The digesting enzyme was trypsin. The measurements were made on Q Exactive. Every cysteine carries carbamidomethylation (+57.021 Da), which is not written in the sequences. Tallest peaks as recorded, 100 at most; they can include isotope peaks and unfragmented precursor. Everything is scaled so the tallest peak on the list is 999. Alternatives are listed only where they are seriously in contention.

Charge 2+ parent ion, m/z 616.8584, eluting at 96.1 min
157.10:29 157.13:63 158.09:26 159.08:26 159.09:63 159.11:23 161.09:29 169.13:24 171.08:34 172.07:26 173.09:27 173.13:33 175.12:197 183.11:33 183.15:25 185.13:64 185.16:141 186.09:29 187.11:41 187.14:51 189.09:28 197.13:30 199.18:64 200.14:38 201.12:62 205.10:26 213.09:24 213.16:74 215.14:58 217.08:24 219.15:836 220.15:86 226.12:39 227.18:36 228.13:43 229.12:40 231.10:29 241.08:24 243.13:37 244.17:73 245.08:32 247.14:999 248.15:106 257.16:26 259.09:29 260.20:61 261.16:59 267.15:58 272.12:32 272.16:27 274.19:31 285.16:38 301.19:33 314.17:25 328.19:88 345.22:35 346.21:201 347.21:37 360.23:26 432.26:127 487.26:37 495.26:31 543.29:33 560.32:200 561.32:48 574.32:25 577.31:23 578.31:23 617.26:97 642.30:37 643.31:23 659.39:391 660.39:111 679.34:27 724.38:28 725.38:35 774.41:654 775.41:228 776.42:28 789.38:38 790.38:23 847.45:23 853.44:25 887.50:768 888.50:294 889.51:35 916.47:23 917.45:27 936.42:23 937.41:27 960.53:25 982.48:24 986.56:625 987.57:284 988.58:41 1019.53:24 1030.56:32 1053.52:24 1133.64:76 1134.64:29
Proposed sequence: VFVLDVQSAVR
Posterior probability: 99%
Other candidates: none
Modified residues: none
Calculated monoisotopic mass: 1231.6925 Da
Precursor mass error: +7.9 ppm
Backbone bonds with an ion: 10 of 10
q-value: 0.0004
Residues the ladder does not order: none
Fragment annotation:
175.12  y1
274.19  y2
345.22  y3
432.26  y4
560.32  y5
659.39  y6
774.41  y7
887.50  y8
986.56  y9
1133.64  y10
247.14  b2
346.21  b3
574.32  b5
158.09  y1-NH3
257.16  y2-NH3
543.29  y5-NH3
219.15  a2
159.08  internal-SA
185.16  internal-VL-CO
200.14  internal-VQ-CO
201.12  internal-LD-CO
213.16  internal-VL
228.13  internal-VQ
229.12  internal-LD
328.19  internal-VLD
360.23  internal-FVL
220.15  a2 iso1
248.15  b2 iso1
347.21  b3 iso1
561.32  y5 iso1
660.39  y6 iso1
775.41  y7 iso1
776.42  y7 iso2
888.50  y8 iso1
889.51  y8 iso2
987.57  y9 iso1
1134.64  y10 iso1